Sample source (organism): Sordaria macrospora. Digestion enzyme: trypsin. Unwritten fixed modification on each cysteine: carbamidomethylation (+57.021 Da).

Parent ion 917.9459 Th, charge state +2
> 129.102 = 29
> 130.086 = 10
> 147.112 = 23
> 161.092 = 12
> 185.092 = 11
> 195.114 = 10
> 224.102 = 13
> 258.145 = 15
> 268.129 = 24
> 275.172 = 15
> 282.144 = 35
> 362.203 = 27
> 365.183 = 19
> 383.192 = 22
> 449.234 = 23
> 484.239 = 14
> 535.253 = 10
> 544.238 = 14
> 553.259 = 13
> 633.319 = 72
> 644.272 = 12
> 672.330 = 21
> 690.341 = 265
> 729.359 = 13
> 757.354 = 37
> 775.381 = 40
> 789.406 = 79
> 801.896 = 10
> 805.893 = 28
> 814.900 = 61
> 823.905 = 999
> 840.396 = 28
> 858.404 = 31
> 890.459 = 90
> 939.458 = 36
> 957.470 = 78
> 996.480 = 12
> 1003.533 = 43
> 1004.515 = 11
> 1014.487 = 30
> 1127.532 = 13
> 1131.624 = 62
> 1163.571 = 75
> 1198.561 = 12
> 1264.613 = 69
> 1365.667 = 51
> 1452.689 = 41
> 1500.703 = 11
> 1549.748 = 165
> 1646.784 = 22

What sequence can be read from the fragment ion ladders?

The precursor at m/z 917.9459, charge 2+, has a neutral mass of 1833.877 Da.

y ions: C-terminus first, starting mass water plus a proton (19.018):
y1 147.112: +128.094 = K
y2 275.172: +128.060 = Q
y3 362.203: +87.031 = S
y4 449.234: +87.031 = S
y6 633.319: +184.085 = perhaps P + S (order unknown)
y7 690.341: +57.022 = G
y8 789.406: +99.065 = V
y9 890.459: +101.053 = T
y10 1003.533: +113.074 = L/I
y11 1163.571: +160.038 = C(+57.02)
y12 1264.613: +101.042 = T
y13 1365.667: +101.054 = T
y14 1452.689: +87.022 = S
y15 1549.748: +97.059 = P
y16 1646.784: +97.036 = P
Intact peptide (MH+) less the final y ion: 188.10 = a gap of unknown composition

These singly charged ions give only part of the sequence: [188.10]PPSTTCLTVG[184.085]SSQK. Mass does not tell L from I, so L stands for either.

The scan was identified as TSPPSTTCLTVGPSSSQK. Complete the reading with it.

- TS: calculated 188.080, observed 188.10
- PS: calculated 184.085, observed 184.085
Peptide mass: 1833.878 Da (calculated).

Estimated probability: 0.99
Explained peaks: [(129.102, "y1-H2O"), (130.086, "y1-NH3"), (147.112, "y1"), (161.092, "a2"), (185.092, "int SP"), (195.114, "int PP"), (258.145, "a3"), (268.129, "b3-H2O"), (275.172, "y2"), (282.144, "int SPP"), (362.203, "y3"), (365.183, "b4-H2O"), (383.192, "b4"), (449.234, "y4"), (484.239, "int PPSTT"), (553.259, "b6-H2O"), (633.319, "y6"), (644.272, "int PPSTTC"), (690.341, "y7"), (775.381, "y15^2+"), (789.406, "y8"), (814.900, "y16-H2O^2+"), (823.905, "y16^2+"), (858.404, "y17-H2O^2+"), (890.459, "y9"), (1003.533, "y10"), (1127.532, "b11-H2O"), (1163.571, "y11"), (1264.613, "y12"), (1365.667, "y13"), (1452.689, "y14"), (1549.748, "y15"), (1646.784, "y16")]